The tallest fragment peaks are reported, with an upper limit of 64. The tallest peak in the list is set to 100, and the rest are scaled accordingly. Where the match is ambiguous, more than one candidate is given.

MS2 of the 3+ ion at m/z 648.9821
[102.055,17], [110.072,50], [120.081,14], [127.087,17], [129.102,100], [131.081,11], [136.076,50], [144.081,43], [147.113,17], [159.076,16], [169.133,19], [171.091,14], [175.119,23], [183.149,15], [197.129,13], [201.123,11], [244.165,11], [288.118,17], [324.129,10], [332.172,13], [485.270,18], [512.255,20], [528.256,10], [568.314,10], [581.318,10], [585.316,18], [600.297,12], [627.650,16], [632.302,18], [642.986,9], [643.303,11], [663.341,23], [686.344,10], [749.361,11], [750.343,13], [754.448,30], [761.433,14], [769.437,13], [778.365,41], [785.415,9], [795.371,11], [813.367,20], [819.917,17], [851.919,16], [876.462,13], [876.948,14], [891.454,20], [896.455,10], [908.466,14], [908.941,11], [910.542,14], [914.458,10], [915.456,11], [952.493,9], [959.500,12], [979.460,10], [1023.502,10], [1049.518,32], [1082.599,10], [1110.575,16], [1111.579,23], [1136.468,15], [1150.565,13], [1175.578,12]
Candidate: KGADIM[+15.9949]YTGTLDC[+71.0371]WRK
How sure: 0.70
Observed mass: 1943.924 Da
Interpreted peaks:
120.081 b3-H2O^2+
129.102 y1-H2O
136.076 imm Y
147.113 y1
332.172 y4^2+
485.270 b5
627.650 precursor-CH4SO^3+
632.302 b6
643.303 precursor-NH3^3+
663.341 y4
778.365 y5
795.371 b7
891.454 y6
1049.518 y8
1150.565 y9

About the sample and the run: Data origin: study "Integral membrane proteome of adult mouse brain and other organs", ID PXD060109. The sample was taken from Mus musculus. Label-free quantitative proteomics of integral membrane fractions from brain and other organs of adult wild-type mice, used to compare the abundance of calcium transport systems (PMCA, NCX, SERCA) across tissues. There is one run per tissue. Sample conditions: genotype: wild type; material: skeletal muscle; extract: integral membrane fraction (carbonate-extracted); time: adult. For digestion, trypsin was used.